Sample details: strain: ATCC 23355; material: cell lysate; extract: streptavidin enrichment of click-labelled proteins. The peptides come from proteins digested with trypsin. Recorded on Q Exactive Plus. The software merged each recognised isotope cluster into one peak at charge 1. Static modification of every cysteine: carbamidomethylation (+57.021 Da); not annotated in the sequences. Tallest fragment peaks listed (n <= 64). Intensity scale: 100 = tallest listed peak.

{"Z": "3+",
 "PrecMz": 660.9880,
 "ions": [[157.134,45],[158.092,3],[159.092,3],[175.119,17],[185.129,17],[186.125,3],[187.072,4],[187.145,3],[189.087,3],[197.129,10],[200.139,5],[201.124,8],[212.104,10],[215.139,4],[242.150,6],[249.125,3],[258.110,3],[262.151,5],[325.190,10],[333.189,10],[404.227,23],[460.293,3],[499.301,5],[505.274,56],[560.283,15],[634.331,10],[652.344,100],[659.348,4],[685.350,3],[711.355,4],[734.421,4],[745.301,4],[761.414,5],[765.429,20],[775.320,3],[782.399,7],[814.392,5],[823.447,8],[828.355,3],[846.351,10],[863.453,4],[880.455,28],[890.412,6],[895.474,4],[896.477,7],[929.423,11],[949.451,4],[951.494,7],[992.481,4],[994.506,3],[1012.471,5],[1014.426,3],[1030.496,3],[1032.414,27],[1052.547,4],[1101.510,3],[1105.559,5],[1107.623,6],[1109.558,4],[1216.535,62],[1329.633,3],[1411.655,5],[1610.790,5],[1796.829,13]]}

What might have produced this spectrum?
AIGEAKDEDTADIFTAASR - very high

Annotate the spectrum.
157.134 (a2); 158.092 (y1-NH3); 175.119 (y1); 185.129 (b2); 187.072 (int GE); 200.139 (int AK); 242.150 (b3); 249.125 (int FT); 258.110 (int GEA); 262.151 (y2); 333.189 (y3); 404.227 (y4); 505.274 (y5); 634.331 (y6-H2O); 652.344 (y6); 685.350 (b7); 765.429 (y7); 814.392 (b8); 880.455 (y8); 890.412 (y17-NH3²⁺); 929.423 (b9); 951.494 (y9); 1012.471 (b10-H2O); 1052.547 (y10); 1101.510 (b11); 1216.535 (b12); 1329.633 (b13); 1411.655 (y13); 1610.790 (y15); 1796.829 (y17)